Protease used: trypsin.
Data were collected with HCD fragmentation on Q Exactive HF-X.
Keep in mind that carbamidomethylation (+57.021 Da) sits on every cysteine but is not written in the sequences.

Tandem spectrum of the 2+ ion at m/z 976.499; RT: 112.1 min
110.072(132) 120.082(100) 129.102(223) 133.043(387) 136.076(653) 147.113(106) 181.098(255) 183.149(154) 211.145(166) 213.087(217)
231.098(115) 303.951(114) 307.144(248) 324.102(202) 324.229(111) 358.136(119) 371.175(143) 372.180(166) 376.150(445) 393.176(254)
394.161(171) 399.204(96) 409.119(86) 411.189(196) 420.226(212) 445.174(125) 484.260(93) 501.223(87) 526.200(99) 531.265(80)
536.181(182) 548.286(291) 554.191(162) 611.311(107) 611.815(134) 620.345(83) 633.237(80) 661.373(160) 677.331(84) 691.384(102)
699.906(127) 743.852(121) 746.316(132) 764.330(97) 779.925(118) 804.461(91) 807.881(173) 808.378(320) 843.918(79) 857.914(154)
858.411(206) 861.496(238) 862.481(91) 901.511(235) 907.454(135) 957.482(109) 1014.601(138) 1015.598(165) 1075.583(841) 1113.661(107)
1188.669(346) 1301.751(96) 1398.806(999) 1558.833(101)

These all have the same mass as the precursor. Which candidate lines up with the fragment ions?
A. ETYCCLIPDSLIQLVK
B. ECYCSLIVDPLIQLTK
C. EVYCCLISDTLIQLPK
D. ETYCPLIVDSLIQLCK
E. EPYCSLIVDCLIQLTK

The answer is D, ETYCPLIVDSLIQLCK. Matched fragment ions of the b and y series: 8 for A, 1 for B, 2 for C, 16 for D and 1 for E.

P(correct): 99%
What each peak is: 129.102 y1-H2O | 133.043 immonium C(cam) | 136.076 immonium Y | 147.113 y1 | 183.149 int. PL-CO | 211.145 int. PL | 213.087 b2-H2O | 231.098 b2 | 307.144 y2 | 324.102 int. YC | 324.229 int. PLI | 371.175 int. CPL | 376.150 b3-H2O | 394.161 b3 | 420.226 y3 | 484.260 int. CPLI | 526.200 a4 | 531.265 y4-NH3 | 536.181 b4-H2O | 548.286 y4 | 554.191 b4 | 633.237 b5-H2O | 661.373 y5 | 699.906 y12(2+) | 746.316 b6-H2O | 764.330 b6 | 779.925 y13(2+) | 1075.583 y9 | 1188.669 y10 | 1301.751 y11 | 1398.806 y12 | 1558.833 y13